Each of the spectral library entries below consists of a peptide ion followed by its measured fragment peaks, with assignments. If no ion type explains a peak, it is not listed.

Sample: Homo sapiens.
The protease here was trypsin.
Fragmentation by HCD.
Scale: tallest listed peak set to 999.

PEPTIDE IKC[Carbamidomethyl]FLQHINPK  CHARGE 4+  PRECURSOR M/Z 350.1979
- 129.102[999] y1-H2O
- 110.071[610] imm. H
- 244.165[509] y2
- 120.081[467] imm. F
- 147.112[446] y1
- 358.207[258] y3
- 130.086[214] y1-NH3
- 360.197[211] y6-NH3++
- 471.293[191] y4
- 608.350[188] y5
- 226.154[151] y2-H2O
- 428.899[144] y10+++
- 462.245[132] HINP internal
- 101.071[104] imm. Q
- 304.678[102] y5++
- 341.182[100] y3-NH3
- 133.043[97] imm. C(cam)
- 578.802[93] y9++
- 365.192[83] HIN internal
- 425.248[71] y7++
Confidence: 0.99